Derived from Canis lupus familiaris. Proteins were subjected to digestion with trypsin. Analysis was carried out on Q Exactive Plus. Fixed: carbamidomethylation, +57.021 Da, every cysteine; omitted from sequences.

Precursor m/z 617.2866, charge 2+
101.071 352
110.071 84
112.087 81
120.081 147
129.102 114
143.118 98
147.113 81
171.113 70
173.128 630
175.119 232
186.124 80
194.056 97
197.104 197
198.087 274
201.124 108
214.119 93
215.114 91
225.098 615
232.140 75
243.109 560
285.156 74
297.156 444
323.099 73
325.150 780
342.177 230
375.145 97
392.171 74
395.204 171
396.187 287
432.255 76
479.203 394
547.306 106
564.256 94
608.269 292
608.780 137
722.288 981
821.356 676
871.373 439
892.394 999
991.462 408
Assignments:
| m/z | ion |
|---|---|
| 175.119 | y1 |
| 232.140 | y2 |
| 392.171 | y3 |
| 479.203 | y4 |
| 722.288 | y6 |
| 821.356 | y7 |
| 892.394 | y8 |
| 991.462 | y9 |
| 243.109 | b2 |
| 342.177 | b3 |
| 375.145 | y3-NH3 |
| 225.098 | b2-H2O |
| 325.150 | b3-NH3 |
| 395.204 | b4-H2O |
| 396.187 | b4-NH3 |
| 101.071 | a1 |
| 215.114 | a2 |
| 143.118 | internal VA-CO |
| 171.113 | internal VA |
| 186.124 | internal NV-CO |
| 214.119 | internal NV |
| 285.156 | internal NVA |
| 112.087 | Imm-R-NH3 |
Proposed sequence: QNVAVNESCGR (0.99)
Chemical formula: C47H80N18O19S | Theoretical neutral mass: 1232.5568 Da | Intensity explained: 69% | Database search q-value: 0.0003 | Precursor neutral mass: 1232.559 Da | Residues the ladder does not order: Q1-N2, N6-E7